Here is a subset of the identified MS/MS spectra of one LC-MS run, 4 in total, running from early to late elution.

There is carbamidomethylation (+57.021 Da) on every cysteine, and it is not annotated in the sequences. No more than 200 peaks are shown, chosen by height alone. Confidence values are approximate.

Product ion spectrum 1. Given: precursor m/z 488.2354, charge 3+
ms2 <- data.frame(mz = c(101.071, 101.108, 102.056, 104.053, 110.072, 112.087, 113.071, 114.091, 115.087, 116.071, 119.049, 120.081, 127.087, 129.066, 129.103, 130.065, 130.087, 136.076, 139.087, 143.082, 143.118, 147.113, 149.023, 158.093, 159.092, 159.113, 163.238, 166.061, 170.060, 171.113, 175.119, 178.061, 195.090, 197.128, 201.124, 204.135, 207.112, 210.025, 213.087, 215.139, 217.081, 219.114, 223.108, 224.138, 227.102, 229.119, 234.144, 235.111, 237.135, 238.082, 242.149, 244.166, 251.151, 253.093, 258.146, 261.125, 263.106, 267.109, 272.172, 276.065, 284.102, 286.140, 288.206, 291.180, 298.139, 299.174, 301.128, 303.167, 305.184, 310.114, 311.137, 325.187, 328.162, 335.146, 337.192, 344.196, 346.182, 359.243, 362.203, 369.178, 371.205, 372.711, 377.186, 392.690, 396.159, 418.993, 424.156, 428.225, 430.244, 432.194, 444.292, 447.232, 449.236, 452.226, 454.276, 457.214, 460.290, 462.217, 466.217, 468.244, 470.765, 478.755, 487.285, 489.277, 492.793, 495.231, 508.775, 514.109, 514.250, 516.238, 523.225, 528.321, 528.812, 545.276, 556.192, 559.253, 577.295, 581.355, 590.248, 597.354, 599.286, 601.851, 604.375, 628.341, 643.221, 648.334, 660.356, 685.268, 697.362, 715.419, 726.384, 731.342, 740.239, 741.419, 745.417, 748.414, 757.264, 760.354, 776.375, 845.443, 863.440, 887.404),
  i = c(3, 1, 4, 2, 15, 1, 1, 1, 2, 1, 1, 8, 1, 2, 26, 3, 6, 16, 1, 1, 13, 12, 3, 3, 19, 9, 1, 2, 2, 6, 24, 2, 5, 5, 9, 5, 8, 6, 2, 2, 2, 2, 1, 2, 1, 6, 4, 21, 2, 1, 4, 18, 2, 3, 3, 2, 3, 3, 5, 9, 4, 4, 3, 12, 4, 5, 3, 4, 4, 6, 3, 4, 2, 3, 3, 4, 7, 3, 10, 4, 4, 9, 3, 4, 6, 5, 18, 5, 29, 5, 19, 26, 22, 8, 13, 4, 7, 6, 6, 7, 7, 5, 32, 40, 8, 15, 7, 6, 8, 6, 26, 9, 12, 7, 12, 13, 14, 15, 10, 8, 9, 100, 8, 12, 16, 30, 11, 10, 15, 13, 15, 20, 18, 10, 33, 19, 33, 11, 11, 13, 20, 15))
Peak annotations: 147.11: y1 +K, 204.14: y2 +G, 305.18: y3 +T, 362.20: y4 +G, 449.24: y5 +S, 577.30: y6 +Q, 648.33: y7 +A, 171.11: b2 +GL, 286.14: b3 +D, 559.25: b5 +CI, 129.10: y1-H2O, 130.09: y1-NH3, 344.20: y4-H2O, 143.12: a2, 258.15: a3, 101.07: imm Q, 101.11: imm K
Plausible peptides:
* GLDCIQQAQSGTGK (0.90)

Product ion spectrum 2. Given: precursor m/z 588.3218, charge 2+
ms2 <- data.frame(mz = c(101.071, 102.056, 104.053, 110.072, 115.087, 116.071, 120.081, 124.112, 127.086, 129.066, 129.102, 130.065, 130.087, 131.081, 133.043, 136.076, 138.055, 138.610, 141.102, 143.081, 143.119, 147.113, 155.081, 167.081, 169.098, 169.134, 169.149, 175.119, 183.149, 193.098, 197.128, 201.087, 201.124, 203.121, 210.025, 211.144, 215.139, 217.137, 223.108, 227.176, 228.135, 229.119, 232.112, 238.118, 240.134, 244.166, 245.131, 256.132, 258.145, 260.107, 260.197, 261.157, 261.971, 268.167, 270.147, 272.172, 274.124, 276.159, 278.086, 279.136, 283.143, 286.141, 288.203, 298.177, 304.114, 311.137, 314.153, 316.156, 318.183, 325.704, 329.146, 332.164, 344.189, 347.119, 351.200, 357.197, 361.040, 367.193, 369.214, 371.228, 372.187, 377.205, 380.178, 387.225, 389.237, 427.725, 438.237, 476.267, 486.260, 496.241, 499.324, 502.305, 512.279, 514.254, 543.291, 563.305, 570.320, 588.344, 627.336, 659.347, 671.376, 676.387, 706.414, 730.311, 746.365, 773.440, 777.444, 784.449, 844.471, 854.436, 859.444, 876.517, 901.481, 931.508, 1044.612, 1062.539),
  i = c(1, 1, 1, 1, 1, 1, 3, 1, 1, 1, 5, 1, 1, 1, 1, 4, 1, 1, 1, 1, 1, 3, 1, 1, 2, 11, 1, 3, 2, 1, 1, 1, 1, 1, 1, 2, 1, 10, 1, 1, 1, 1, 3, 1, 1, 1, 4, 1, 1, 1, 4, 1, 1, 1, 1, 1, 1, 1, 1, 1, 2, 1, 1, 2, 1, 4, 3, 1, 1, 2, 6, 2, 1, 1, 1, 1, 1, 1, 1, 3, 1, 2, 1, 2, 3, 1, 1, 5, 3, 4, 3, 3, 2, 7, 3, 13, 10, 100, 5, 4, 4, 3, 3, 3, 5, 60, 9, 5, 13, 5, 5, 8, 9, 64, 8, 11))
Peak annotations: 147.11: y1 +K, 260.20: y2 +L, 389.24: y3 +E, 476.27: y4 +S, 563.31: y5 +S, 676.39: y6 +L, 773.44: y7 +P, 387.23: y7++, 844.47: y8 +A, 931.51: y9 +S, 1062.54: y10 +M, 245.13: b2 +LM, 332.16: b3 +S, 129.10: y1-H2O, 130.09: y1-NH3, 371.23: y3-H2O, 314.15: b3-H2O, 217.14: a2, 141.10: int. AP-CO, 169.10: int. AP, 183.15: int. PL-CO, 201.12: int. LS, 211.14: int. PL, 298.18: int. PLS, 304.11: int. SSE, 369.21: int. SAPL, 627.34: int. PLSSEL, 102.06: imm E, 104.05: imm M
Plausible peptides:
* LMSAPLSSELK (0.99)

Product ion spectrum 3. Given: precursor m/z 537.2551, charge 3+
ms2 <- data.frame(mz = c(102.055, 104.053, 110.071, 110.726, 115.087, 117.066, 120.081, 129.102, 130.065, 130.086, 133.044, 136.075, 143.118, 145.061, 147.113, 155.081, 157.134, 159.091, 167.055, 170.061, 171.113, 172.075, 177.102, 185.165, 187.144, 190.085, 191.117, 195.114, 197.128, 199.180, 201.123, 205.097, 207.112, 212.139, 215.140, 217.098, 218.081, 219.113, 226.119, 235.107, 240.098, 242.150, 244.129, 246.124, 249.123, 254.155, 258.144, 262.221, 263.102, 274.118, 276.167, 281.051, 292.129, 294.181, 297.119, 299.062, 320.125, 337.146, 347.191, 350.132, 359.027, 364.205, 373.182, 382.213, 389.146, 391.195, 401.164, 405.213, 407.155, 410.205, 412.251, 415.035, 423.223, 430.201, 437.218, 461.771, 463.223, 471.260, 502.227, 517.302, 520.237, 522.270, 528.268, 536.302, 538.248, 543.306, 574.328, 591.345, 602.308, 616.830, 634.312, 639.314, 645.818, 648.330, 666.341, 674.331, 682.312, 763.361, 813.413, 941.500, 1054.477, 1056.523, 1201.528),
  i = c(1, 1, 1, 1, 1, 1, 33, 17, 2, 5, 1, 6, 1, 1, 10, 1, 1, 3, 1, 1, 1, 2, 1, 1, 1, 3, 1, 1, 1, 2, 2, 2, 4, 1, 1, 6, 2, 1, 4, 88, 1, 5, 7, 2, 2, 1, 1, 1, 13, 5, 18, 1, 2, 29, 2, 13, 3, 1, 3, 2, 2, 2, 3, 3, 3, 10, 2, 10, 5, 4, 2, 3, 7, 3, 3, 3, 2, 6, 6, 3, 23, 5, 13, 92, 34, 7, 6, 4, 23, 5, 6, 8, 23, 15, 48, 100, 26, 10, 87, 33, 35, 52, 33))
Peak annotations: 147.11: y1 +K, 294.18: y2 +F, 423.22: y3 +E, 666.34: y5 +KD, 813.41: y6 +F, 941.50: y7 +K, 471.26: y7++, 1056.52: y8 +D, 602.31: y9++ +F, 645.82: y10++ +S, 674.33: y11++ +G, 263.10: b2 +DF, 320.13: b3 +G, 407.16: b4 +S, 129.10: y1-H2O, 130.09: y1-NH3, 405.21: y3-H2O, 520.24: y4-H2O, 648.33: y5-H2O, 389.15: b4-H2O, 235.11: a2, 292.13: a3, 117.07: int. GS-CO, 145.06: int. GS, 177.10: int. FG-CO, 205.10: int. FG, 244.13: int. DK, 350.13: int. SFD, 391.20: int. FDK, 102.06: imm E, 120.08: imm F
Plausible peptides:
* DFGSFDKFKDEFK (0.99)

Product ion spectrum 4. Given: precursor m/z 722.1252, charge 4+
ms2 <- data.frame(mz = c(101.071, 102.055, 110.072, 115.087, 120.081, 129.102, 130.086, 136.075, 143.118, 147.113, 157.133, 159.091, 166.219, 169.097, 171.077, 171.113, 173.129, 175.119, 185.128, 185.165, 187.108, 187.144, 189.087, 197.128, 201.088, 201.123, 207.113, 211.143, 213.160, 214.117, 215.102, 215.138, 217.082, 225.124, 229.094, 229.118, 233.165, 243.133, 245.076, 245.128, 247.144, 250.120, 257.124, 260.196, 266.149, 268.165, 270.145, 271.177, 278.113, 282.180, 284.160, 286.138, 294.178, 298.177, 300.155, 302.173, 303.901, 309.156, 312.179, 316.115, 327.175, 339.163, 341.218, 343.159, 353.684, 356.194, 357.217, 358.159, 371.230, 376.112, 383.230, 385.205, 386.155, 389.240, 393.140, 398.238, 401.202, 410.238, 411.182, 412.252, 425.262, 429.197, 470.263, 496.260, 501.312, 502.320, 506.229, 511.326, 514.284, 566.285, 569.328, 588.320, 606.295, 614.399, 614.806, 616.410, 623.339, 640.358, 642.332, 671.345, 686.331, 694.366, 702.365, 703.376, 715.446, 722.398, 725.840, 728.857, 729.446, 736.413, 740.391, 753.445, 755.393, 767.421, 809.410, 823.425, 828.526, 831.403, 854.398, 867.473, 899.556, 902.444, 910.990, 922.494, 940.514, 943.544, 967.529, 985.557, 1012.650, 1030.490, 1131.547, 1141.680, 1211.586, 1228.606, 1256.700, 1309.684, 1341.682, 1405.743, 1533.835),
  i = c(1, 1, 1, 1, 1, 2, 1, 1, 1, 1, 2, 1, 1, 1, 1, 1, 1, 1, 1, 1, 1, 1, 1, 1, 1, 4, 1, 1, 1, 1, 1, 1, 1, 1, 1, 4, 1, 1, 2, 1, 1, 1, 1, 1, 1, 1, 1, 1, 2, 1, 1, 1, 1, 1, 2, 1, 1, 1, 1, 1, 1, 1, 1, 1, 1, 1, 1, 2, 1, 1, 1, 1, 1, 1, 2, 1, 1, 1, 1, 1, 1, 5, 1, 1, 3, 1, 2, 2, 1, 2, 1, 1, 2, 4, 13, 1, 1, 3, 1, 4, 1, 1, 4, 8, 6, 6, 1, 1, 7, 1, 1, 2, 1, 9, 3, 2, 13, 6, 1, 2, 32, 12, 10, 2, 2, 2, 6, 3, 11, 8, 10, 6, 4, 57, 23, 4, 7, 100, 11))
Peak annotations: 175.12: y1 +R, 312.18: y2 +H, 425.26: y3 +L, 588.32: y4 +Y, 702.37: y5 +N, 831.40: y6 +E, 902.44: y7 +A, 1030.49: y8 +Q, 1131.55: y9 +T, 566.29: y9++, 1228.61: y10 +P, 614.81: y10++, 1341.68: y11 +L, 671.35: y11++, 728.86: y12++ +D, 171.11: b2 +GI, 286.14: b3 +D, 385.21: b4 +V, 740.39: b7 +QQV, 940.51: b9 +SL, 1211.59: y10-NH3, 606.30: y10-NH3++, 809.41: b8-H2O, 922.49: b9-H2O, 143.12: a2, 169.10: int. VS-H2O, 173.13: int. SL-CO, 185.17: int. LV-CO, 187.11: int. VS, 201.12: int. SL, 211.14: int. LP, 213.16: int. LV, 215.10: int. DV, 229.12: int. ID, 250.12: int. NY-CO, 257.12: int. QQ, 278.11: int. NY, 343.16: int. DVQ, 356.19: int. VQQ, 393.14: int. NYD, 101.07: imm Q, 102.06: imm E, 110.07: imm H, 136.08: imm Y
Plausible peptides:
* GIDVQQVSLVINYDLPTQAENYLHR (0.90)

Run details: The sample analysed here came from Polytomella sp. SAG 198.80. Sample conditions: strain: SAG 198.80; material: cells; medium: HBP medium with butyrate (1 gC/L); time: exponential growth phase. Peptides were generated by digestion with trypsin. Measured on Q Exactive HF.